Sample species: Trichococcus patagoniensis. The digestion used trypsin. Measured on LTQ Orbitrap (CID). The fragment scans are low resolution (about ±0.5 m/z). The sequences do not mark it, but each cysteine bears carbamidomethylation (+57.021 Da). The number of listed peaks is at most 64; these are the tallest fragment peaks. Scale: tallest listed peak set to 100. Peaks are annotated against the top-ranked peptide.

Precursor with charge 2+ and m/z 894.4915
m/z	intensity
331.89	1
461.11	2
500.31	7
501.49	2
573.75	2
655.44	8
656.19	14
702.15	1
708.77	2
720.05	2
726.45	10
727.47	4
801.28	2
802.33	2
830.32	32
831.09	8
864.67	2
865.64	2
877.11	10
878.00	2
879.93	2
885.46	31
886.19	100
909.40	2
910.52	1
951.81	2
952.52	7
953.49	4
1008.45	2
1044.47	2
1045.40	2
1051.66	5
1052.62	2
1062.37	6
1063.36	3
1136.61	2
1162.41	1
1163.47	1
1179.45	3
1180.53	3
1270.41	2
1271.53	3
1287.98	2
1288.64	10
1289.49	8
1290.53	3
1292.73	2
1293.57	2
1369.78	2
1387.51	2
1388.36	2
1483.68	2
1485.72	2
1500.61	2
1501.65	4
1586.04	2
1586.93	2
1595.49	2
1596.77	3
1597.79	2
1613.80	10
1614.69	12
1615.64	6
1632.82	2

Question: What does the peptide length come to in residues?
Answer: 15 residues.

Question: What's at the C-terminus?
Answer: The residue is arginine (R).

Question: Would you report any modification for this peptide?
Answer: No modification to report.

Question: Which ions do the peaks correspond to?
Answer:
- y4, 500.31
- y6, 726.45
- y11^2+, 655.44
- y12^2+, 720.05
- y14^2+, 830.32
- b9, 1062.37
- b11, 1288.64
- b13, 1500.61
- b14, 1613.80
- y7-17, 865.64
- y8-17, 952.52
- y9-17, 1051.66
- y11-17, 1292.73
- b4-18, 461.11
- b9-18, 1044.47
- b11-17, 1271.53
- b13-17, 1483.68
- b14-17, 1596.77
- prec-18^2+, 885.46
- y4 isotope, 501.49
- y6 isotope, 727.47
- y8-17 isotope, 953.49
- y9-17 isotope, 1052.62
- b9 isotope, 1063.36
- b11 isotope, 1289.49
- y11-17 isotope, 1293.57
- b14-17 isotope, 1597.79
- b14 isotope, 1614.69

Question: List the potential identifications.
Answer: EGYELQVSRPEVIIR 0.99

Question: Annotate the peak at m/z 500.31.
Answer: You are looking at y4 at m/z 500.31, which corresponds to the last 4 residues (VIIR), charge 1+.